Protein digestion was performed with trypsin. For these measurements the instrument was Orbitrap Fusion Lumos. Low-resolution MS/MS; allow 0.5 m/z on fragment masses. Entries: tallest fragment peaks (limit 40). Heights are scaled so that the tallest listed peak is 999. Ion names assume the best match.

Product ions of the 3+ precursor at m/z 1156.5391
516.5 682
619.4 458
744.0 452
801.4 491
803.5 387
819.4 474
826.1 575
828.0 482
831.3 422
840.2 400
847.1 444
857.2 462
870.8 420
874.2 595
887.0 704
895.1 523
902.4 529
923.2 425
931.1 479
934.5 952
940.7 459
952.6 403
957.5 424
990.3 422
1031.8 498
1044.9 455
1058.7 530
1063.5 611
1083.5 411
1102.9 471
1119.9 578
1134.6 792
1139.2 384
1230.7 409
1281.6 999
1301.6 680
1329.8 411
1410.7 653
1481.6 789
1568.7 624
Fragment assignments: 516.5 (b5); 619.4 (y5); 819.4 (y7); 934.5 (y8); 1063.5 (y9); 1119.9 (y20^2); 1134.6 (y10); 1230.7 (b12); 1281.6 (y11); 1329.8 (b13); 1410.7 (y12); 1481.6 (y13); 1568.7 (y14)
Top hit: M(ox)VLGVSDIAEAQVLTQDLSAEFAEDEANNDEK
Certainty: 0.99
Chemical formula: C145H231N37O59S
Mass error: +0.6 ppm
Matched intensity: 39%
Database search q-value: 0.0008
Residues the ladder does not order: M1-V5, S6-Q12, L14-L18, E26-A27, N28-K32